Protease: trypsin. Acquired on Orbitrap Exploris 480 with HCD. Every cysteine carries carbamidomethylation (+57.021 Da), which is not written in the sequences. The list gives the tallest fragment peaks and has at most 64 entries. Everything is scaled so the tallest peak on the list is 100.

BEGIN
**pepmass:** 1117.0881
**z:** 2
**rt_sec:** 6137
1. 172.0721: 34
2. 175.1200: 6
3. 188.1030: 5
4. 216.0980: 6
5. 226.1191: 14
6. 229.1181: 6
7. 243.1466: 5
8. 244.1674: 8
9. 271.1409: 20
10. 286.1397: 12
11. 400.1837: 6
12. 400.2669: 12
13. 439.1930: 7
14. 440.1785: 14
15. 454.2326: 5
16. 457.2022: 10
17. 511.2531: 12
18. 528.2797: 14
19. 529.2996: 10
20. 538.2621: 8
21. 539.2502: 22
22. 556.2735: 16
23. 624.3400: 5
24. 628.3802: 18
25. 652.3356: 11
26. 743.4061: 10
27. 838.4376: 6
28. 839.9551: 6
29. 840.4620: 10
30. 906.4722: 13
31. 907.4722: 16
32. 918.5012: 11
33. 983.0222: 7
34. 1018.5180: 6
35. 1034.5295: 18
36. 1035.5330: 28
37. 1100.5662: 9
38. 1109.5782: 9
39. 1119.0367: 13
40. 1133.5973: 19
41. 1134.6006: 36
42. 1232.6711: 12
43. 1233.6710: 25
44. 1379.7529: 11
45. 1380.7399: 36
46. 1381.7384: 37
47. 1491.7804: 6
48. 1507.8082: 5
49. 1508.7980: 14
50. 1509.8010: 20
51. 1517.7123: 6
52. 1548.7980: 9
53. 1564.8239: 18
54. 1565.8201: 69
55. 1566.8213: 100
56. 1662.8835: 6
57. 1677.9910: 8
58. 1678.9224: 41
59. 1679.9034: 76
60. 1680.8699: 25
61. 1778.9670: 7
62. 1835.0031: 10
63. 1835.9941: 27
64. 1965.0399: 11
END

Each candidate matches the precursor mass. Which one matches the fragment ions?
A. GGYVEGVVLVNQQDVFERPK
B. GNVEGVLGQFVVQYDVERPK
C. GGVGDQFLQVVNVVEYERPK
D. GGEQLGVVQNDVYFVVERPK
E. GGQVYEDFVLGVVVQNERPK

Option: B; peptide: GNVEGVLGQFVVQYDVERPK. Per candidate, the matched b and y ions number 4 for A, 17 for B, 7 for C, 4 for D and 3 for E.

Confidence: high
Annotated peaks: 244.1674 = y_2, 400.2669 = y_3, 628.3802 = y_5, 743.4061 = y_6, 906.4722 = y_7, 1034.5295 = y_8, 1133.5973 = y_9, 1232.6711 = y_10, 1379.7529 = y_11, 1507.8082 = y_12, 1564.8239 = y_13, 172.0721 = b_2, 271.1409 = b_3, 400.1837 = b_4, 457.2022 = b_5, 556.2735 = b_6, 1100.5662 = b_11, 439.1930 = b_5-H2O, 440.1785 = b_5-NH3, 538.2621 = b_6-H2O, 539.2502 = b_6-NH3, 652.3356 = b_7-NH3, 1035.5330 = b_19-NH3^2, 243.1466 = a_3, 528.2797 = a_6, 286.1397 = internal VEG